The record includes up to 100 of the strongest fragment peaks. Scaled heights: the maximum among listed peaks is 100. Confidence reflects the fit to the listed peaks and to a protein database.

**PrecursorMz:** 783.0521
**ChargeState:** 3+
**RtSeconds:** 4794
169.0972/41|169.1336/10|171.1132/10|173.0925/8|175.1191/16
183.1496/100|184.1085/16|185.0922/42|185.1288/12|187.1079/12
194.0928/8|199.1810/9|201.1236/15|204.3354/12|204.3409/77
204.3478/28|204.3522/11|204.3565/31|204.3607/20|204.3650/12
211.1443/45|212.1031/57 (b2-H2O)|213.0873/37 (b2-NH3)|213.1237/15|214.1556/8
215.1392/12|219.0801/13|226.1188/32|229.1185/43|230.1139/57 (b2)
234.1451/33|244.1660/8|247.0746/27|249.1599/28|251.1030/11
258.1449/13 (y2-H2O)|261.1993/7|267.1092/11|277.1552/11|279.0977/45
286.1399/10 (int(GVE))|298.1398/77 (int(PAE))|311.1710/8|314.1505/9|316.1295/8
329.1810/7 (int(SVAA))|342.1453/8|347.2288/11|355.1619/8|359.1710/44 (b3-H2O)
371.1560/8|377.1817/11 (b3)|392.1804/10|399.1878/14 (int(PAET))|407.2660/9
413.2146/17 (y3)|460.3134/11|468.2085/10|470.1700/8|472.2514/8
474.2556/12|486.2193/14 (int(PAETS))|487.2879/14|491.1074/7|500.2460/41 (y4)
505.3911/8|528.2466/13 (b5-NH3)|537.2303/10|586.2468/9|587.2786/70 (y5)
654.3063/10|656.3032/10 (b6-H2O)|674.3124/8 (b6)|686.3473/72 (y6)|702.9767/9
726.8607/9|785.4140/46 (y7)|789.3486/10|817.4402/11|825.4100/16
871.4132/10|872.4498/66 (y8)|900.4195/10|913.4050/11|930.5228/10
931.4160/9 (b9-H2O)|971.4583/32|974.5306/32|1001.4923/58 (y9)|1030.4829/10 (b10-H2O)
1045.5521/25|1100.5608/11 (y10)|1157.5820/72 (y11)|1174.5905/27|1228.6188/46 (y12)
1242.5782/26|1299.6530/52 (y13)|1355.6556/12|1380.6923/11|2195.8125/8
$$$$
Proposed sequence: QTFPAETSSVAAGVESVVSSHEK
Certainty: very high, 99%
Other contenders: -
Modified residues: none
Elemental formula: C100H159N27O38
Monoisotopic mass: 2346.1339 Da
Precursor mass error: +0.2 ppm
Matched intensity: 42%
Backbone bonds with an ion: 14 of 22
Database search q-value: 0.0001
Precursor neutral mass: 2346.134 Da

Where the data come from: The peptides come from proteins digested with trypsin. The mass spectrometer was Q Exactive.